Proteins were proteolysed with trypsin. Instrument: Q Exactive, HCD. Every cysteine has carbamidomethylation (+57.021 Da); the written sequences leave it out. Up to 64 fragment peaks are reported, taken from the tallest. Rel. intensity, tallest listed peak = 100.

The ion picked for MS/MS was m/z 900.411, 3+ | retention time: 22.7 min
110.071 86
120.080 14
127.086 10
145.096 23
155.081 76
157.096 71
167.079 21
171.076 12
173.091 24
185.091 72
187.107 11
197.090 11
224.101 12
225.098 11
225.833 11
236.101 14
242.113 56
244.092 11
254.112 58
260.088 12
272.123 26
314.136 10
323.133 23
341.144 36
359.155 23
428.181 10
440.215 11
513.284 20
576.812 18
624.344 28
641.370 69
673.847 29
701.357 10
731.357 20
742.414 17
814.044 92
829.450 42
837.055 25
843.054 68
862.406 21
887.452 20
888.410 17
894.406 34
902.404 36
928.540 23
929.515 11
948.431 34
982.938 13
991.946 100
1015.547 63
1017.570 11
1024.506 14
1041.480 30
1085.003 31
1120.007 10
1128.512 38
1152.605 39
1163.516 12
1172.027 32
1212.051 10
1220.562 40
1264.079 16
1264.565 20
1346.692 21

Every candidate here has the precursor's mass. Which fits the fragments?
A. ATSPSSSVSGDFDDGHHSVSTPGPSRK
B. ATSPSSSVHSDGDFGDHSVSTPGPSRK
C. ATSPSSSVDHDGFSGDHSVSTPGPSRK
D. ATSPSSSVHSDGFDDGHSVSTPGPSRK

ATSPSSSVSGDFDDGHHSVSTPGPSRK, labeled A.

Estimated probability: 99%
Identified fragments: 991.946 y19++, 110.071 immonium H, 155.081 b2-H2O, 185.091 int(SP), 157.096 int(SP-CO), 641.370 y6, 843.054 y25+++, 1015.547 y10, 254.112 int(SPS-H2O), 242.113 b3-H2O, 829.450 y8, 1220.562 y24++, 1152.605 y11, 1128.512 y22++, 894.406 parent-H2O+++, 948.431 y18++, 1172.027 y23++, 1085.003 y21++, 1041.480 y20++, 673.847 y13++, 624.344 y6-NH3, 272.123 int(SPS), 173.091 b2, 145.096 a2, 359.155 int(SPSS), 862.406 y16++, 1346.692 y13, 167.079 int(SP-H2O), 731.357 y14++, 576.812 y11++, 742.414 y7, 1264.079 y25++, 120.080 immonium F, 982.938 y19-H2O++, 260.088 int(SGD), 1163.516 y23-NH3++, 187.107 int(SV), 225.098 int(HS), 1120.007 y22-NH3++, 1212.051 y24-NH3++